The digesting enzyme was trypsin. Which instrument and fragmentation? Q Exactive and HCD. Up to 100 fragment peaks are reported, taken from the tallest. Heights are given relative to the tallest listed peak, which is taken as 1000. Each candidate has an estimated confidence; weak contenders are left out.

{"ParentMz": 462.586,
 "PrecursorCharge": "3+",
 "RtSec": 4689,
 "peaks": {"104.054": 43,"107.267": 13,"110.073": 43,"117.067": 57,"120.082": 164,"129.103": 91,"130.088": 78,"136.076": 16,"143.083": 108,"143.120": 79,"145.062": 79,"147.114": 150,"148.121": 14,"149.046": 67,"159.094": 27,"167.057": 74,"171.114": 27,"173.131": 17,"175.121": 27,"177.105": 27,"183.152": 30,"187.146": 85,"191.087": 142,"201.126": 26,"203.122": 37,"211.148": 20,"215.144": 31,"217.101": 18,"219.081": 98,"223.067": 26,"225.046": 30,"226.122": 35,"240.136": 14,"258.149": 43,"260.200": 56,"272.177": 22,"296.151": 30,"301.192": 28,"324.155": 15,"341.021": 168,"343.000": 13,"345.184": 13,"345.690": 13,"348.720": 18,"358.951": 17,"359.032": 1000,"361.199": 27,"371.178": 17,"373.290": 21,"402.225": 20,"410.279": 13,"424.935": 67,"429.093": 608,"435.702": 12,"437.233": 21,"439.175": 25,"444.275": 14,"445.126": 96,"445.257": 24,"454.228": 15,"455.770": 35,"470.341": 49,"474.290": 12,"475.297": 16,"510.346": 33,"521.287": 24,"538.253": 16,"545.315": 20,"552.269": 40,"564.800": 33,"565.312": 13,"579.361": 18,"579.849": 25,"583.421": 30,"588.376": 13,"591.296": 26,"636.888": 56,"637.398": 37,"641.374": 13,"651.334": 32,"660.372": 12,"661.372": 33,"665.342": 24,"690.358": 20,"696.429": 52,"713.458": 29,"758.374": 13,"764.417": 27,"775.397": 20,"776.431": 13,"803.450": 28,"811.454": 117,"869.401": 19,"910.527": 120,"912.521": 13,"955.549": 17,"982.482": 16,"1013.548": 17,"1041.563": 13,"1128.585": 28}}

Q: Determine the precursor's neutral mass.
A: Result 1384.736 Da; calc: (m/z − 1.00728) × 3.

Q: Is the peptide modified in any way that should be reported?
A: No, none to report.

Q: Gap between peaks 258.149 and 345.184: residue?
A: A difference of 87.035 is observed; it matches serine (S), residue mass 87.032.

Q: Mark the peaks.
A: 147.11 -> y1, 260.20 -> y2, 373.29 -> y3, 187.15 -> y3^2, 510.35 -> y4, 696.43 -> y5, 348.72 -> y5^2, 811.45 -> y6, 910.53 -> y7, 455.77 -> y7^2, 1041.56 -> y8, 521.29 -> y8^2, 1128.59 -> y9, 564.80 -> y9^2, 145.06 -> b2, 258.15 -> b3, 345.18 -> b4, 129.10 -> y1-H2O, 130.09 -> y1-NH3, 240.14 -> b3-H2O, 117.07 -> a2, 437.23 -> internal-WHL, 439.18 -> internal-DWH, 104.05 -> Imm-M, 110.07 -> Imm-H, 159.09 -> Imm-W

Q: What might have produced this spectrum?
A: SGLSMVDWHLIK
Probability correct: 99%
Not ruled out: none close

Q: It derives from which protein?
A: Heme A synthase COX15 (COX15, Q7KZN9), residues 95 to 106.

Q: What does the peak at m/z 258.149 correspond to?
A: Peak m/z 258.149 -> b3: the first 3 residues (SGL), charge 1+.